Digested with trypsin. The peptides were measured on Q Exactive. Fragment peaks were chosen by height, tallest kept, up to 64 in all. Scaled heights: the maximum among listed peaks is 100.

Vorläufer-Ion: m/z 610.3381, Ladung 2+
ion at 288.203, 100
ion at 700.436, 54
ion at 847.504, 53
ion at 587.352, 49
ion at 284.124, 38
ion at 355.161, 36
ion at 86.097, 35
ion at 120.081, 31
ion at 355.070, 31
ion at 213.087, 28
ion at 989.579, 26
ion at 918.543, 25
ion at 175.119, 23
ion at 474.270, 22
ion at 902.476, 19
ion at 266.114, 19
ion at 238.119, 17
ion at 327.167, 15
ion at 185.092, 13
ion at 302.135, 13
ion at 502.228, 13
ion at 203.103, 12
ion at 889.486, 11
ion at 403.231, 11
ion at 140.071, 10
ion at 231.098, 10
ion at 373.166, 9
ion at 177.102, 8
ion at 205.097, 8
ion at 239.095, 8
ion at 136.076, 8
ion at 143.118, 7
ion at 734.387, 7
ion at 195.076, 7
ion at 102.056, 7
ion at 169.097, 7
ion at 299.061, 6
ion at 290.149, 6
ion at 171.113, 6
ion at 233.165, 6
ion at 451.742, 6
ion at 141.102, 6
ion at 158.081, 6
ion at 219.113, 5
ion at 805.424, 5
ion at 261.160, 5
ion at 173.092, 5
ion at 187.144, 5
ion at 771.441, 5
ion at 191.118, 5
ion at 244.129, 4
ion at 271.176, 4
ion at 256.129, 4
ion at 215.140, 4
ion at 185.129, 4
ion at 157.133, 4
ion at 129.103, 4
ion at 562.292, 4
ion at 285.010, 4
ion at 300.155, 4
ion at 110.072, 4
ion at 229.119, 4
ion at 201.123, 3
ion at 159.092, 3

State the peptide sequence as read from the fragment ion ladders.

The 2+ precursor ion, m/z 610.3381, has neutral mass 1218.662 Da.

Starting from water plus a proton (19.018), the y series reads from the C-terminus:
y1 175.119: +156.101 = R
y2 288.203: +113.084 = L/I
y3 403.231: +115.028 = D
y4 474.270: +71.039 = A
y5 587.352: +113.082 = L/I
y6 700.436: +113.084 = L/I
y7 847.504: +147.068 = F
y8 918.543: +71.039 = A
y9 989.579: +71.036 = A
MH+ minus the last y ion: 230.09 = possibly E + T, or M + V (order not shown)

Stepping through the b ions from the N-terminus, beginning from a proton (1.007):
b2 231.098: +230.091 = possibly E + T, or M + V (order not shown)
b3 302.135: +71.037 = A

From these steps alone: <230.091>AAFLLADLR. Read L as L or I.

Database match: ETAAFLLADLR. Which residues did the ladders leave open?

230.091 Da is ET, whose residues add up to 230.090.
The peptide's calculated mass is 1218.661 Da.

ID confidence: firm, 99%
Identified fragments:
  288.203 y2
  700.436 y6
  847.504 y7
  587.352 y5
  284.124 b3-H2O
  355.161 b4-H2O
  86.097 imm(L/I)
  120.081 imm(F)
  213.087 b2-H2O
  989.579 y9
  918.543 y8
  175.119 y1
  474.270 y4
  302.135 b3
  502.228 b5-H2O
  203.103 a2
  403.231 y3
  231.098 b2
  102.056 a1
  290.149 internal-AAF
  233.165 internal-FL-CO
  219.113 internal-AF
  261.160 internal-FL
  173.092 internal-TA
  191.118 internal-AF-CO
  244.129 internal-TAA
  271.176 y2-NH3
  185.129 internal-LA
  157.133 internal-LA-CO
  300.155 internal-LAD
  229.119 internal-DL
  201.123 internal-DL-CO